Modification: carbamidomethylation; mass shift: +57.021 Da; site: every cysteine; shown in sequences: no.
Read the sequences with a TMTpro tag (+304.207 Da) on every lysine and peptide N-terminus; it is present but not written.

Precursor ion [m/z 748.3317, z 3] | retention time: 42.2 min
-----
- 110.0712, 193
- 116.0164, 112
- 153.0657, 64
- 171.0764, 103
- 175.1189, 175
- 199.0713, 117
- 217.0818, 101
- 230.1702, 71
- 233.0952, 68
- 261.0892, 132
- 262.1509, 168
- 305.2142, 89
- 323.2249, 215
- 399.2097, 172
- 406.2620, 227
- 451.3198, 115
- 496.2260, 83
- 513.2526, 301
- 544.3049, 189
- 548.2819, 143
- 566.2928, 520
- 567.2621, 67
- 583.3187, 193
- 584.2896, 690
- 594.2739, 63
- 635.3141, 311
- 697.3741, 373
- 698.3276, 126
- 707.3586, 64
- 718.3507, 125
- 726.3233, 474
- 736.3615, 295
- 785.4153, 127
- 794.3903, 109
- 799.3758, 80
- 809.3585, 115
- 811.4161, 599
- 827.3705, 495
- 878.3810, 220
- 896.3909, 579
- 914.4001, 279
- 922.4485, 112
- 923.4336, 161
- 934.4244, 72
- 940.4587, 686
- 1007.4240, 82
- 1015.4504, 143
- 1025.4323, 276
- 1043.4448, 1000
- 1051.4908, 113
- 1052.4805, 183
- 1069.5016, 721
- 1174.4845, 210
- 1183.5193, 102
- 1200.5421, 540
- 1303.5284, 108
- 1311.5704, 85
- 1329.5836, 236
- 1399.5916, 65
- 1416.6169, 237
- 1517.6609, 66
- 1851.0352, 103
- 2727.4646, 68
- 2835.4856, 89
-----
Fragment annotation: 175.1189 is y1+ +R | 262.1509 is y2+ +S | 399.2097 is y3+ +H | 513.2526 is y4+ +N | 584.2896 is y5+ +A | 697.3741 is y6+ +L | 811.4161 is y7+ +N | 940.4587 is y8+ +E | 1069.5016 is y9+ +E | 1200.5421 is y10+ +M | 1329.5836 is y11+ +E | 1416.6169 is y12+ +S | 1517.6609 is y13+ +T | 406.2620 is b1+ +T | 566.2928 is b2+ +C | 726.3233 is b3+ +C | 827.3705 is b4+ +T | 914.4001 is b5+ +S | 1043.4448 is b6+ +E | 1174.4845 is b7+ +M | 1303.5284 is b8+ +E | 496.2260 is y4-NH3+ | 567.2621 is y5-NH3+ | 794.3903 is y7-NH3+ | 922.4485 is y8-H2O+ | 923.4336 is y8-NH3+ | 1051.4908 is y9-H2O+ | 1052.4805 is y9-NH3+ | 1183.5193 is y10-NH3+ | 1311.5704 is y11-H2O+ | 1399.5916 is y12-NH3+ | 548.2819 is b2-H2O+ | 809.3585 is b4-H2O+ | 896.3909 is b5-H2O+ | 1025.4323 is b6-H2O+ | 698.3276 is a3+ | 799.3758 is a4+ | 1015.4504 is a6+ | 199.0713 is SE-H2O internal | 217.0818 is SE internal | 233.0952 is EM-CO internal | 261.0892 is EM internal | 110.0712 is immonium H | 305.2142 is tag ion
Call: TCCTSEMEENLANHSR, confident, 99%
Mods: only the fixed ones | Calculated monoisotopic mass: 2241.9737 Da | Precursor error: -0.2 ppm | Matched intensity: 81% | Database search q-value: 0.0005 | Source protein: Glypican-1 (Gpc1, P35053) | Protein's organism: Rattus norvegicus | Precursor neutral mass: 2241.973 Da | Peptide ends: one end was not made by the enzyme | Order not fixed by the main ion series: none

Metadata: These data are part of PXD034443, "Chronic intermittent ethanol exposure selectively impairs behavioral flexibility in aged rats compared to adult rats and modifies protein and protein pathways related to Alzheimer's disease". Organism of origin: Rattus norvegicus. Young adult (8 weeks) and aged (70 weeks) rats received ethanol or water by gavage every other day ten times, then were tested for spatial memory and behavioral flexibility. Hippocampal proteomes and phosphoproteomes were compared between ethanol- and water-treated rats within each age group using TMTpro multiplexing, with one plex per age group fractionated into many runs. The sample: material: hippocampus; time: young adult (8 weeks old at start); tmt mix: ethanol gavage and water gavage rats; fraction: 9. Protein cleavage by trypsin. The experiment used Q Exactive HF as its mass spectrometer.